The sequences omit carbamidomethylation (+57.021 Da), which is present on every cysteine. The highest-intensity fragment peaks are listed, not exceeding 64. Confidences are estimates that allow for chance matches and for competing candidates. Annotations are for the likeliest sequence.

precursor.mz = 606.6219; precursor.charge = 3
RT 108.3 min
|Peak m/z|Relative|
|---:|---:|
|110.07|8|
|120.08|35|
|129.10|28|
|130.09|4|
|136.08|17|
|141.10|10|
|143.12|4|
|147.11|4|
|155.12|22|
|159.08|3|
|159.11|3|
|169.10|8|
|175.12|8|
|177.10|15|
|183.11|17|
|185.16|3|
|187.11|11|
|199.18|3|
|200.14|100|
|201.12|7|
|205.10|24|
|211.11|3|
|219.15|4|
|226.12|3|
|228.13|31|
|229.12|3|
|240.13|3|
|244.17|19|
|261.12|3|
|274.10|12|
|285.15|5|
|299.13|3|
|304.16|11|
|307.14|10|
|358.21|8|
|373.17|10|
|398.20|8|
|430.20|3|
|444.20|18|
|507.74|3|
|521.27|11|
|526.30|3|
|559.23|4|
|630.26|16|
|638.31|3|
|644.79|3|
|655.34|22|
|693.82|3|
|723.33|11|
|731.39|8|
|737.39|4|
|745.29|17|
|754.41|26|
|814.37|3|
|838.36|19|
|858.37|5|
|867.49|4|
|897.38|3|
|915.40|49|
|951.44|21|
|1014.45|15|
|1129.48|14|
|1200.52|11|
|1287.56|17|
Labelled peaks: imm(H) 110.07; imm(F) 120.08; y1-H2O+ 129.10; y1-NH3+ 130.09; y1+ 147.11; internal SA 159.08; internal VS-CO 159.11; internal VS-H2O 169.10; internal GF-CO 177.10; internal VS 187.11; a2+ 200.14; internal LD-CO 201.12; internal GF 205.10; b2-NH3+ 211.11; b2+ 228.13; internal LD 229.12; internal SAD 274.10; b3+ 285.15; internal GFV 304.16; y2+ 307.14; y3+ 444.20; y9++ 507.74; y4+ 559.23; y5+ 630.26; y13++ 693.82; y6+ 745.29; y7+ 858.37; y8-H2O+ 897.38; y8+ 915.40; y9+ 1014.45; y10+ 1129.48; y11+ 1200.52; y12+ 1287.56
Candidate: NIGFVSADVGLDADHCK
Conf.: 0.99
Other contenders: none found
Mass error: +1.4 ppm; Share of listed intensity explained: 64%; Cleavages seen: 15 of 16; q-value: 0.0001

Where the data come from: The protease here was trypsin. Source instrument: Q Exactive.